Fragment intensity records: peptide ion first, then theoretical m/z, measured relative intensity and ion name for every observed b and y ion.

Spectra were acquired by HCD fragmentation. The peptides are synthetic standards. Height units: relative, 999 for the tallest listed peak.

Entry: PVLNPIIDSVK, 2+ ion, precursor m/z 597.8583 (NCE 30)
147.113(154) y1
197.128(999) b2
246.181(35) y2
310.213(338) b3
333.213(122) y3
386.234(89) y7^2
424.255(364) b4
443.256(37) y8^2
448.240(79) y4
521.308(27) b5
549.332(12) y10^2
561.324(76) y5
674.408(37) y6
771.461(723) y7
862.503(36) b8
885.504(389) y8
949.535(29) b9
998.588(659) y9
1097.656(100) y10

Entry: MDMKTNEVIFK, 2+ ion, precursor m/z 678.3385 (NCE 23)
147.113(82) y1
247.075(90) b2
294.181(229) y2
378.115(56) b3
407.265(81) y3
475.210(13) b8^2
489.785(52) y8^2
506.210(32) b4
506.334(57) y4
531.752(8) b9^2
555.305(999) y9^2
605.286(7) b10^2
607.258(30) b5
612.818(110) y10^2
749.419(58) y6
850.467(264) y7
949.412(72) b8
978.562(87) y8
1062.496(161) b9
1109.602(37) y9
1209.564(67) b10
1224.629(26) y10

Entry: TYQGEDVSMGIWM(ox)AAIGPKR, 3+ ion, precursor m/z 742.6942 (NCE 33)
175.119(584) y1
265.118(457) b2
393.177(88) b3
400.267(168) y3
450.198(52) b4
457.288(999) y4
523.284(91) y9^2
570.372(434) y5
608.337(215) y11^2
641.409(394) y6
673.857(78) y12^2
712.446(599) y7
717.373(438) y13^2
766.907(200) y14^2
824.421(176) y15^2
859.482(394) y8
917.453(464) y17^2
1045.561(789) y9
1215.667(439) y11
1433.739(103) y13

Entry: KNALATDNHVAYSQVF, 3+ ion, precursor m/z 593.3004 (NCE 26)
166.086(561) y1
243.145(7) b2
265.155(142) y2
314.182(6) b3
427.266(15) b4
483.244(35) b9^2
498.303(12) b5
532.778(47) b10^2
568.296(187) b11^2
649.828(293) b12^2
693.344(212) b13^2
714.378(21) b7
757.373(999) b14^2
806.908(507) b15^2
965.480(15) b9
1064.548(21) b10
1135.585(14) b11